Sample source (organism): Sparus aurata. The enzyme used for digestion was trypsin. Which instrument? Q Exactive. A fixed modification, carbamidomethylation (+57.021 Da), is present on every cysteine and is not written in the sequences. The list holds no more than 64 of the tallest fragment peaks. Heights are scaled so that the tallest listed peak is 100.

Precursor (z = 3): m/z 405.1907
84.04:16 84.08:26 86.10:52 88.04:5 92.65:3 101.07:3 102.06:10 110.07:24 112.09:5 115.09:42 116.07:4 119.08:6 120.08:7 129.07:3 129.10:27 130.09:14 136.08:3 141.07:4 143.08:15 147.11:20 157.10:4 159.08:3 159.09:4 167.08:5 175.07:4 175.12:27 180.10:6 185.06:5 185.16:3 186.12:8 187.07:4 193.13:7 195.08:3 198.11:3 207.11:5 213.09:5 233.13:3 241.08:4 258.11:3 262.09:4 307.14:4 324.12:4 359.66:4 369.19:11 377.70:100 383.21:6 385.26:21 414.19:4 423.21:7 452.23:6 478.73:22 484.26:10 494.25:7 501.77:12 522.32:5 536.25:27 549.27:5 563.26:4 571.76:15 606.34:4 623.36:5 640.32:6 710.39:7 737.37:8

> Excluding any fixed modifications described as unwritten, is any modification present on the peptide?
No, none.

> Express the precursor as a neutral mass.
1212.550 Da, from (m/z − 1.00728) × 3.

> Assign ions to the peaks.
175.12 y1+ +R | 377.70 y5++ | 478.73 y7++ +SD | 536.25 y8++ +D | 571.76 y9++ +A | 143.08 b2+ +AA | 258.11 b3+ +D | 640.32 y4-NH3+ | 737.37 y5-NH3+ | 369.19 y5-NH3++ | 115.09 a2+ | 159.08 internal AD-CO | 187.07 internal AD | 213.09 internal DP | 88.04 immonium D | 112.09 immonium R-NH3 | 136.08 immonium Y

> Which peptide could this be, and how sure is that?
AADSDPYRYR (very high, 99%)

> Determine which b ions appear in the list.
b2 and b3.

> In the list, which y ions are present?
y1, y5, y7, y8 and y9.